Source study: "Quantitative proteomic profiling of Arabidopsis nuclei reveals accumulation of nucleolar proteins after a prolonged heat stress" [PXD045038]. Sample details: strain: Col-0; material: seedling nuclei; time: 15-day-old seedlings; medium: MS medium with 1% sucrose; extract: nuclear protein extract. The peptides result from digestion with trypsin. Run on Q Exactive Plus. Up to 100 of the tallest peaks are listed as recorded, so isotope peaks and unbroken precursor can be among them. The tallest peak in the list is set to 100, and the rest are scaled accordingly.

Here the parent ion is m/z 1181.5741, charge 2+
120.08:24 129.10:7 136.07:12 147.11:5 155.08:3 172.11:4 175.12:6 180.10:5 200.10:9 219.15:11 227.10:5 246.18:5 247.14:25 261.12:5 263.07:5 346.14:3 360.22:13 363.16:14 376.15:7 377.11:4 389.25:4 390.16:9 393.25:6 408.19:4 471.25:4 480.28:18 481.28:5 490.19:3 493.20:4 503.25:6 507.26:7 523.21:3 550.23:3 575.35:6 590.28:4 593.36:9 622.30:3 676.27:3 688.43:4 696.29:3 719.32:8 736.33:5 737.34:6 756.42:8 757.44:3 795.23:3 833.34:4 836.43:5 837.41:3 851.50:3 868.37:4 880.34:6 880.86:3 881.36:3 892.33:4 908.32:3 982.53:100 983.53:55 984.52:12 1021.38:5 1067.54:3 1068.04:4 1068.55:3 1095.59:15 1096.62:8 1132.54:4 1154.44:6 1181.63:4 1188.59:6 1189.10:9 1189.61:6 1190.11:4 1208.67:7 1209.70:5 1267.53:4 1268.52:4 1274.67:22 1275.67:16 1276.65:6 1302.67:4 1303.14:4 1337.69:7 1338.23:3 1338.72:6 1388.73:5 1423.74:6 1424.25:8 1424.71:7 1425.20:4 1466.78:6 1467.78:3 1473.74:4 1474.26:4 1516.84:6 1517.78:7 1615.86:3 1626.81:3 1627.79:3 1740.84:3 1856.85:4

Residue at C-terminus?
K, that is, lysine.

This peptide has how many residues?
19 residues long.

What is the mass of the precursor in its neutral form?
By the relation M = (m/z − 1.00728) × 2, M is 2361.134 Da.

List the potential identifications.
VFIM(+15.99)DNC(+57.02)EELIPEYLSFVK
Posterior probability: 0.99

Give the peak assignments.
- immonium F, 120.08
- y1-H2O, 129.10
- immonium Y, 136.07
- y1, 147.11
- a2, 219.15
- internal-PE, 227.10
- y2, 246.18
- b2, 247.14
- internal-IM(+15.99), 261.12
- internal-M(+15.99)D, 263.07
- b3, 360.22
- internal-IM(+15.99)D, 376.15
- internal-PEY, 390.16
- y3, 393.25
- internal-FIM(+15.99), 408.19
- y4, 480.28
- y4 M+1, 481.28
- internal-IM(+15.99)DN, 490.19
- internal-IPEY, 503.25
- b4, 507.26
- y5-H2O, 575.35
- internal-PEYLS, 590.28
- y5, 593.36
- b5, 622.30
- b6, 736.33
- y6, 756.42
- y8, 982.53
- y9, 1095.59
- b9, 1154.44
- y10, 1208.67
- b10, 1267.53
- y12, 1466.78
- y12 M+1, 1467.78
- y13, 1626.81
- y14, 1740.84

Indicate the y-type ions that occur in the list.
y1, y2, y3, y4, y5, y6, y8, y9, y10, y12, y13 and y14.

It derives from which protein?
Heat shock protein 90-1 (HSP90-1, P27323), residues 340 to 358 (not unique: other genes encoding it, 3).

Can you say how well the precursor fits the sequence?
The expected m/z is 1181.5709, making the error +2.7 ppm.